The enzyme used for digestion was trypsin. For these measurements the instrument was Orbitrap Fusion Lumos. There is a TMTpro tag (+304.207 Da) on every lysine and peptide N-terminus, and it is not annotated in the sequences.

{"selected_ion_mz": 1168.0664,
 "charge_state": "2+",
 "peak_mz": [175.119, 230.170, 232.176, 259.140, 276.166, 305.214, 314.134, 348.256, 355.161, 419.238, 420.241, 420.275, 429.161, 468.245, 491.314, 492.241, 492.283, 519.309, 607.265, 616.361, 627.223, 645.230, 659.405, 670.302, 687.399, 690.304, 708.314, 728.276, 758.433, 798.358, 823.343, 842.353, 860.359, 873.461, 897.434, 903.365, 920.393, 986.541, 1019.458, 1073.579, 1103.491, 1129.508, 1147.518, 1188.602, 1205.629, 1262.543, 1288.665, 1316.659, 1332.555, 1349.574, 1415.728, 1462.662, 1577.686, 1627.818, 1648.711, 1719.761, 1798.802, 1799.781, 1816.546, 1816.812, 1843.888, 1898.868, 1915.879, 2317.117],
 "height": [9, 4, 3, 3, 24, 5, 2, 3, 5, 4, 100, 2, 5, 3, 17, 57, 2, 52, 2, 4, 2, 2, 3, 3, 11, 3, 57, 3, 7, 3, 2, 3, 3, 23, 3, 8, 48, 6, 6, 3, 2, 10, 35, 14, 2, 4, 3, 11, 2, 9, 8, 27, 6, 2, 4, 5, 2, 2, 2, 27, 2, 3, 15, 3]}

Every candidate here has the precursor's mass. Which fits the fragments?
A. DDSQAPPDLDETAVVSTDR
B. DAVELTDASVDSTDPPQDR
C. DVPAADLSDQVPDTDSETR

C, sequence DVPAADLSDQVPDTDSETR. Series b and y, matched ions: 3 for A, 4 for B and 30 for C.

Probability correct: 99%
Ions assigned: {"y1": 175.119, "y2": 276.166, "y4": 492.241, "y5": 607.265, "y6": 708.314, "y7": 823.343, "y8": 920.393, "y9": 1019.458, "y10": 1147.518, "y11": 1262.543, "y12": 1349.574, "y13": 1462.662, "y14": 1577.686, "y15": 1648.711, "y16": 1719.761, "y17": 1816.812, "y18": 1915.879, "b1": 420.241, "b2": 519.309, "b3": 616.361, "b4": 687.399, "b5": 758.433, "b6": 873.461, "b7": 986.541, "b8": 1073.579, "b9": 1188.602, "b10": 1316.659, "b11": 1415.728, "b13": 1627.818, "b15": 1843.888, "y2-NH3": 259.140, "y6-H2O": 690.304, "y8-NH3": 903.365, "y10-H2O": 1129.508, "y12-NH3": 1332.555, "y17-H2O": 1798.802, "y17-NH3": 1799.781, "y18-NH3": 1898.868, "a2": 491.314, "a4": 659.405, "a10": 1288.665, "PDT internal": 314.134, "PAAD internal": 355.161, "PDTD internal": 429.161, "PAADL internal": 468.245, "PDTDSE internal": 645.230, "tag ion": 305.214}